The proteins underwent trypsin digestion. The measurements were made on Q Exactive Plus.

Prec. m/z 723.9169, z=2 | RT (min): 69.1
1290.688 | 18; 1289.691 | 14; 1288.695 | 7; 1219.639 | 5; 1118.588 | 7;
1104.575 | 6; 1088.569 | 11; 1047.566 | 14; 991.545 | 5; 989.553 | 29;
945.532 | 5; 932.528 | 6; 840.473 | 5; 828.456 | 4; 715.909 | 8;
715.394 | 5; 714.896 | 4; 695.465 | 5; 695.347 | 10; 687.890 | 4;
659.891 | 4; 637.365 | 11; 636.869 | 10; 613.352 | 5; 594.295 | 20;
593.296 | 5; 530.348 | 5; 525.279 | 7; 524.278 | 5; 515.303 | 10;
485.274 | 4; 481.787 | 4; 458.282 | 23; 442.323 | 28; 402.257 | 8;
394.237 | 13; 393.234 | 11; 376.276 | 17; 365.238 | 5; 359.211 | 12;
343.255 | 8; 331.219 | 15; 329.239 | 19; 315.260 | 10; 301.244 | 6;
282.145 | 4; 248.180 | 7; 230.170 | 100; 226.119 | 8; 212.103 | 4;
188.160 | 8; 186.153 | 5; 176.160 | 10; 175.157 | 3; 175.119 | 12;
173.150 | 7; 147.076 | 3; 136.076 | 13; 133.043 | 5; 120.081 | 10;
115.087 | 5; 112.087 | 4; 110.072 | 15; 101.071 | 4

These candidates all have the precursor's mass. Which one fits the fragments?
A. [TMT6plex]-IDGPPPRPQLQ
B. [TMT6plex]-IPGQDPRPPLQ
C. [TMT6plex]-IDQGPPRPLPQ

(A)

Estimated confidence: confident
Labelled peaks: 101.071: Imm-Q, 112.087: Imm-R-17, 147.076: y1, 230.170: intact tag, 315.260: a1, 343.255: b1, 458.282: b2, 481.787: b7(2+), 485.274: y4, 515.303: b3, 715.394: parent-17(2+), 932.528: y8, 945.532: b7-17, 989.553: y9, 1104.575: y10